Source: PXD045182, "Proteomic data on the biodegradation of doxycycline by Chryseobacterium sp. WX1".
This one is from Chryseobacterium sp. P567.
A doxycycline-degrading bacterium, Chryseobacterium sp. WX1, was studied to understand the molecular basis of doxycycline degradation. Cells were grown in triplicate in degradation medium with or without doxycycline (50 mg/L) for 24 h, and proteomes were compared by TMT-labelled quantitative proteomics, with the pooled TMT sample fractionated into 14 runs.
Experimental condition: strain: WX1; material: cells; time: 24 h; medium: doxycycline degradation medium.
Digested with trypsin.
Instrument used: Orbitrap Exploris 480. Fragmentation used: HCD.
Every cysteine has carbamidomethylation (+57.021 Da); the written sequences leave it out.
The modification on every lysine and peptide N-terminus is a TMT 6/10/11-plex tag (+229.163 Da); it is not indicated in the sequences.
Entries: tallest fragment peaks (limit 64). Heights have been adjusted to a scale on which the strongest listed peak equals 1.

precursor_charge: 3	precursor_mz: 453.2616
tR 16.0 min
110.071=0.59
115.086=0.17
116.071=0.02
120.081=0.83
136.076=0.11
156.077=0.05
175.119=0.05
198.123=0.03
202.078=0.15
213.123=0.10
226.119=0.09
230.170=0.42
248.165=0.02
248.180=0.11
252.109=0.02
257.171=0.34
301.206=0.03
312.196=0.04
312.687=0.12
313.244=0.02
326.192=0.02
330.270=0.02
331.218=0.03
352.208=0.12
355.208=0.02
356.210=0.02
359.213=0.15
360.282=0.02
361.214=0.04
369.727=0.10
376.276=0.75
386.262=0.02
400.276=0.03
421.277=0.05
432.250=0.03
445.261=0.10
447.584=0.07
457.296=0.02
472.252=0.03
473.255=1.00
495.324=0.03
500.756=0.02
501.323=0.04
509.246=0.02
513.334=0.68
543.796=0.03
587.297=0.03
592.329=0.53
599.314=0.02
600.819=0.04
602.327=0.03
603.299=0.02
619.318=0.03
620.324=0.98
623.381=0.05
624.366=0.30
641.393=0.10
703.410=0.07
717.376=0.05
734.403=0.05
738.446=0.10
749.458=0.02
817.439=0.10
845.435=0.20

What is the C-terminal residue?
Residue: lysine (K).

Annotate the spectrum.
376.276 is y1 | 513.334 is y2 | 257.171 is y2^2+ | 641.393 is y3 | 738.446 is y4 | 369.727 is y4^2+ | 359.213 is b1 | 473.255 is b2 | 620.324 is b3 | 717.376 is b4 | 845.435 is b5 | 495.324 is y2-H2O | 623.381 is y3-H2O | 624.366 is y3-NH3 | 312.687 is y3-NH3^2+ | 361.214 is y4-NH3^2+ | 603.299 is b3-NH3 | 331.218 is a1 | 445.261 is a2 | 592.329 is a3 | 817.439 is a5 | 447.584 is prec-NH3^3+ | 198.123 is internal PQ-CO | 226.119 is internal PQ | 110.071 is immonium H | 120.081 is immonium F | 230.170 is tag ion

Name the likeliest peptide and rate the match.
ENFPQHK
ID confidence: good, 90%
Competing matches: n/a

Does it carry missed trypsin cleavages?
None were missed.

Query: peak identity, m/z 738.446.
Identity of m/z 738.446: y4 - the last 4 residues (PQHK), charge 1+.

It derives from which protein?
3-deoxy-D-manno-octulosonic acid transferase (EU348_01885, A0A411DHY1, Chryseobacterium indologenes), residues 73 to 79.